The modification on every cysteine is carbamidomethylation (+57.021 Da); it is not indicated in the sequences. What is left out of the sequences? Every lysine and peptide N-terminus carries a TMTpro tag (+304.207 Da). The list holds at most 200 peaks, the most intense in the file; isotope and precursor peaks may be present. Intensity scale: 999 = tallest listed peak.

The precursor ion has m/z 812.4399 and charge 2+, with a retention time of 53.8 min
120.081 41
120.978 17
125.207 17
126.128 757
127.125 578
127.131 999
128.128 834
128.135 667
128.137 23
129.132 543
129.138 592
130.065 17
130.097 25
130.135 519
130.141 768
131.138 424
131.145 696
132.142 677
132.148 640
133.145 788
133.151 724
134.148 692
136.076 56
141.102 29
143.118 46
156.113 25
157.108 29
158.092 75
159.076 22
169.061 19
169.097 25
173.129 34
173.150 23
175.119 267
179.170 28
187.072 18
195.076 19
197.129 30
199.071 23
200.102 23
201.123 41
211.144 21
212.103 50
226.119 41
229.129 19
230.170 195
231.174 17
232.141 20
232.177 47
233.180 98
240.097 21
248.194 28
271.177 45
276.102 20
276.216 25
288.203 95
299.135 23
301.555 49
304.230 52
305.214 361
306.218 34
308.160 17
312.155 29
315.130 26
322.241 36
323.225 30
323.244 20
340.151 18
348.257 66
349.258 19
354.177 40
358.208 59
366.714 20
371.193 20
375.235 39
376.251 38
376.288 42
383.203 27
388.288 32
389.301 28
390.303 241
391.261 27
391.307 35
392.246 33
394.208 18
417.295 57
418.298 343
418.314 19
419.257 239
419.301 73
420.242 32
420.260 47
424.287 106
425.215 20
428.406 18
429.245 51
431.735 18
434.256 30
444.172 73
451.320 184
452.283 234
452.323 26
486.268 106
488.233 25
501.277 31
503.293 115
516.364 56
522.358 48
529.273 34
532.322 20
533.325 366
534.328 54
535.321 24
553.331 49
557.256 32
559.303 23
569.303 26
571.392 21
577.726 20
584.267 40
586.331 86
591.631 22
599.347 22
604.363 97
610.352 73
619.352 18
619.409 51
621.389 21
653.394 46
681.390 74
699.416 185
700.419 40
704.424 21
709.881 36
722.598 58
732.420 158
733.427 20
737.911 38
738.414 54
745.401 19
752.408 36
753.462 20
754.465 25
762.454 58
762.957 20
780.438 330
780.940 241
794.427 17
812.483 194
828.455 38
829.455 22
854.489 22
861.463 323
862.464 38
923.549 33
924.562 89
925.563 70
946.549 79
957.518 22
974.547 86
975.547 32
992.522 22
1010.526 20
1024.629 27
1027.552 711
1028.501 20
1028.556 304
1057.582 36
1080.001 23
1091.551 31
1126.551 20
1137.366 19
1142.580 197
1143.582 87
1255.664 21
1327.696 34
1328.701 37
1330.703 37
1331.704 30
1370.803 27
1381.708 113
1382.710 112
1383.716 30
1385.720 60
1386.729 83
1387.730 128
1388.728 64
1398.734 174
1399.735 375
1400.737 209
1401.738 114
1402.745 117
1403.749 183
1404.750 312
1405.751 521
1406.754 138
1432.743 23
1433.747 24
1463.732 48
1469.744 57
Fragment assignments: 127.131 tag reporter, 128.128 tag reporter, 133.145 tag reporter, 130.141 tag reporter, 126.128 tag reporter, 133.151 tag reporter, 1027.552 y9-CH4SO, 131.145 tag reporter, 134.148 tag reporter, 132.142 tag reporter, 128.135 tag reporter, 132.148 tag reporter, 129.138 tag reporter, 127.125 tag reporter, 129.132 tag reporter, 130.135 tag reporter, 131.138 tag reporter, 533.325 b2, 305.214 intact tag, 418.298 b1, 780.438 prec-CH4SO 2+, 861.463 b5, 1028.556 y9-CH4SO M+1, 175.119 y1, 780.940 prec-CH4SO 2+ M+1, 390.303 a1, 1142.580 y10-CH4SO, 699.416 y6-CH4SO, 732.420 b4, 503.293 y4, 486.268 y4-NH3, 604.363 b3, 288.203 y2, 1143.582 y10-CH4SO M+1, 586.331 y5-CH4SO, 974.547 b6, 946.549 a6, 158.092 y1-NH3, 444.172 DAQE internal, 419.301 b1 M+1, 358.208 y3-NH3, 534.328 b2 M+1, 271.177 y2-NH3, 700.419 y6-CH4SO M+1, 375.235 y3, 862.464 b5 M+1, 828.455 y7-CH4SO, 1057.582 b7-CH4SO, 391.307 a1 M+1, 306.218 intact tag M+1, 975.547 b6 M+1, 1091.551 y9, 157.108 y1-H2O, 315.130 DAQ internal, 1433.747 b10-NH3 M+1, 1432.743 b10-NH3, 128.137 tag reporter, 957.518 b6-NH3, 829.455 y7-CH4SO M+1, 704.424 a4, 733.427 b4 M+1, 371.193 QEI internal, 745.401 y6-H2O
First choice: IDAQEIM[Oxidation]QSLR
Assignment confidence: 99%
Other candidates: n/a
Modifications: oxidation on M7; Elemental formula: C62[13C]7H119N17[15N]2O23S; Explained intensity: 68%; Bonds covered: 10 of 10; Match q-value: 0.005

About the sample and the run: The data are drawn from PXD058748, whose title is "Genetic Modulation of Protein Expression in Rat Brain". The biological material was derived from Rattus norvegicus. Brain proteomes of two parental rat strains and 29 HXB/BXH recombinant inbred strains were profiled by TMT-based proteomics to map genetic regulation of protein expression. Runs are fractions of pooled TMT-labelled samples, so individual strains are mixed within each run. Sample conditions: material: whole brain. Protease used: trypsin. Instrument used: Orbitrap Fusion. Fragmentation used: HCD.